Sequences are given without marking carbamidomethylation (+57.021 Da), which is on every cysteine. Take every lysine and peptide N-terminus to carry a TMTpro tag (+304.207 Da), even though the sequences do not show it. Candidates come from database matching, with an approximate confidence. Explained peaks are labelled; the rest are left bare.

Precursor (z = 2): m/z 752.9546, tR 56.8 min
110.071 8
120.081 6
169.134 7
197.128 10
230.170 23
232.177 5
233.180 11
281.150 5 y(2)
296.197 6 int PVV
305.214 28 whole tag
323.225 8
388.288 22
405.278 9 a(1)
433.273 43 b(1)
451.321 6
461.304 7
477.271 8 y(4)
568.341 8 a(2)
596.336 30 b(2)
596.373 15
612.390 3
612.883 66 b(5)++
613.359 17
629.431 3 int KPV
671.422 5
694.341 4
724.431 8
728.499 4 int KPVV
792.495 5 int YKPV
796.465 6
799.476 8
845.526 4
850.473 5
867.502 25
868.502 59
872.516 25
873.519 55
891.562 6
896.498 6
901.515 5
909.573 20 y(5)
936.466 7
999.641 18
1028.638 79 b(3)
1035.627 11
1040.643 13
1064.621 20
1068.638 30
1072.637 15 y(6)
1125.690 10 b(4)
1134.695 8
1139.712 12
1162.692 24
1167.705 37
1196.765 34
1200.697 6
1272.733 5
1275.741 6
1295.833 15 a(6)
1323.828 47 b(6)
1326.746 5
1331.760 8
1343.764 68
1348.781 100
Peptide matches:
#1 QYKPVVY - high
Mods: only the fixed ones; Formula: C60[13C]14H115N11[15N]4O17; Monoisotopic mass: 1503.8946 Da; Bonds covered: 6 of 6; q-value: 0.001; Source protein: Guanine nucleotide-binding protein G(o) subunit alpha (Gnao1, P59215); Species: Rattus norvegicus; Peptide ends: one end was not made by the enzyme; Residues the ladder does not order: none

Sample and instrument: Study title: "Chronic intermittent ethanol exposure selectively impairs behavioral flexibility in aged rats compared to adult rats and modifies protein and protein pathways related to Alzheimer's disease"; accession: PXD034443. The specimen is from Rattus norvegicus. Recorded for this sample: material: hippocampus; time: young adult (8 weeks old at start); tmt mix: ethanol gavage and water gavage rats; fraction: 13. Enzyme: trypsin. The instrument was Q Exactive HF.